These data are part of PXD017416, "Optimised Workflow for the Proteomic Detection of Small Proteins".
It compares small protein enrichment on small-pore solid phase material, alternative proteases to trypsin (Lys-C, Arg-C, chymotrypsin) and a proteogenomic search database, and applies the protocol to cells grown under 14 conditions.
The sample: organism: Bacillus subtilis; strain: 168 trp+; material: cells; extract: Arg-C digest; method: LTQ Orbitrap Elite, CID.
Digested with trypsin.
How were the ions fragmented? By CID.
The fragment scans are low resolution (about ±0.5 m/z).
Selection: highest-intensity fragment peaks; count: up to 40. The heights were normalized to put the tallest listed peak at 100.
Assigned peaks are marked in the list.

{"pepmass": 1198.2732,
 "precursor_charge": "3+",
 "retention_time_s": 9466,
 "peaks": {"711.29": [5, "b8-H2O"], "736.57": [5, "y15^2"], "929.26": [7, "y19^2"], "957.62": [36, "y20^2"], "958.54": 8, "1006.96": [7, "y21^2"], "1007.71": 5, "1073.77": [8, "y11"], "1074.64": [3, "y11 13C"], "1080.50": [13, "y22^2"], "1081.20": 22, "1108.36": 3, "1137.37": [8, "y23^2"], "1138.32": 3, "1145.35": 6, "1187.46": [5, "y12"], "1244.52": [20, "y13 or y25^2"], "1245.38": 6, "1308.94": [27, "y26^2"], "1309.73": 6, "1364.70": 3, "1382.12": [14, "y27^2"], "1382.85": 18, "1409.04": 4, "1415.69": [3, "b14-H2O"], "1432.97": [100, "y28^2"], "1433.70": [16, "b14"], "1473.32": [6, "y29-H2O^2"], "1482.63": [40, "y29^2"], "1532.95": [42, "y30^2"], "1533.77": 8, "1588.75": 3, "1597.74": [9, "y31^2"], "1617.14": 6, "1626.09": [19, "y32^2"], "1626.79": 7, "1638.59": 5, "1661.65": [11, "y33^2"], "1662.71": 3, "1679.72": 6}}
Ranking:
- AAEAGETVTFEDVLFVGGDNVKVGNPTVEGATVTAK	0.99
Modifications: none
Molecular formula: C157H250N40O56
Theoretical neutral mass: 3591.7944 Da
Precursor neutral mass: 3591.798 Da
Order taken from the database: A1-E3, E11-V13, G18-V21, K22-G24, P26-K36